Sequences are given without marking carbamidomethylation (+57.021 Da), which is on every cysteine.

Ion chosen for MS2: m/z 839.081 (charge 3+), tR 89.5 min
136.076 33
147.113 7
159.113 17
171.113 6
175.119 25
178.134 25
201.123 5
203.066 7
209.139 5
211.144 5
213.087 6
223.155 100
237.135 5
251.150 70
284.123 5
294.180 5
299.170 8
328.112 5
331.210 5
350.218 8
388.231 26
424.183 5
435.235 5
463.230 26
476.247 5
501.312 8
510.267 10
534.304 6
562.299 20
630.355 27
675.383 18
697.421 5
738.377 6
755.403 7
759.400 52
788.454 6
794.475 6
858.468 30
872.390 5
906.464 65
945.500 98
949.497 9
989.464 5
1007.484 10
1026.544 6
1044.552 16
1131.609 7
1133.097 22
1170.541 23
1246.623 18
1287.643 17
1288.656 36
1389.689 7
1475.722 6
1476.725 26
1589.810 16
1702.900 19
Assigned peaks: 175.119 y1; 331.210 y3; 388.231 y4; 501.312 y5; 630.355 y6; 759.400 y7; 858.468 y8; 945.500 y9; 1131.609 y11; 1246.623 y12; 171.113 b2; 299.170 b3; 510.267 b5; 1007.484 b10; 1170.541 b11; 1026.544 y10-H2O; 989.464 b10-H2O; 328.112 int(PDD); 424.183 int(PNPD); 136.076 Imm-Y
Peptide matches: {"LGQPNPDDLGYVDSVSVEEIGGVR": 0.99}
Modified residues: none | Explained intensity: 39% | Bonds covered: 15 of 23 | Precursor neutral mass: 2514.221 Da

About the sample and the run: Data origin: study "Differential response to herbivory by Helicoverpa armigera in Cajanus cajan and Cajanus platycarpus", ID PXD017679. Organism of origin: Cajanus cajan. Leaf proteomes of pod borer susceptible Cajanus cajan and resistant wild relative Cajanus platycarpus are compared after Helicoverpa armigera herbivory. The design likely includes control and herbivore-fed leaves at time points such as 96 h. Sample details: material: leaf. enzyme=trypsin. Data were collected on Q Exactive HF.